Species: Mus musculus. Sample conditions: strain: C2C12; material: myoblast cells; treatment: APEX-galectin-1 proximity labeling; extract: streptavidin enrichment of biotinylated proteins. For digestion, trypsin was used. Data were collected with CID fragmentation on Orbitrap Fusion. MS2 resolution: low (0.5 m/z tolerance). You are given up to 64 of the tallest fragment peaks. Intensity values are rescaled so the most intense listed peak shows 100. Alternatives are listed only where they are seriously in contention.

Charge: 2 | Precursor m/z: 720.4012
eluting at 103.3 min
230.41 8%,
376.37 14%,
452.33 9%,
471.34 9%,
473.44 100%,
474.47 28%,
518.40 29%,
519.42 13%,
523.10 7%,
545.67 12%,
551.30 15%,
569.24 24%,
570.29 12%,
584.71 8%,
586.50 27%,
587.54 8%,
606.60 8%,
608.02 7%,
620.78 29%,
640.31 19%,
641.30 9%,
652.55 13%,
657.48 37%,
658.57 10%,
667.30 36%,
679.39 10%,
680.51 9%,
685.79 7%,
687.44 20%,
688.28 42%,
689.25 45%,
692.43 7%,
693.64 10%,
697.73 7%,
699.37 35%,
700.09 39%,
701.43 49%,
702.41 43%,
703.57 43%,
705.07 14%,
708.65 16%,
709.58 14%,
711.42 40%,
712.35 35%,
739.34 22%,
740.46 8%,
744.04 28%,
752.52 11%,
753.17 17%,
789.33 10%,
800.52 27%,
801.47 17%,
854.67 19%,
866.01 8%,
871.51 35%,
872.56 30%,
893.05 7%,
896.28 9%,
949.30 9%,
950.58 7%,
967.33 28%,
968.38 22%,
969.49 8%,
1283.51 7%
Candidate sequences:
1. AEGPDVAVDLPK[TMT6plex] (near certain, 99%)
PTMs: a TMT 6/10/11-plex tag on K12 | Chemical formula: C61[13C]4H107N14[15N]O21 | Calculated monoisotopic mass: 1438.7870 Da | Mass error: +0.6 ppm | Explained intensity: 39% | Protein: AHNAK nucleoprotein (Ahnak, E9Q616) | Taxon: Mus musculus | Stretches of unproven order: A1-V6
Peak identities:
376.37: y(1)
473.44: y(2)
474.47: y(2) iso1
551.30: b(6)-18
569.24: b(6)
570.29: b(6) iso1
586.50: y(3)
587.54: y(3) iso1
640.31: b(7)
641.30: b(7) iso1
701.43: y(4)
711.42: parent-18^2+
739.34: b(8)
740.46: b(8) iso1
800.52: y(5)
801.47: y(5) iso1
871.51: y(6)
967.33: b(10)
968.38: b(10) iso1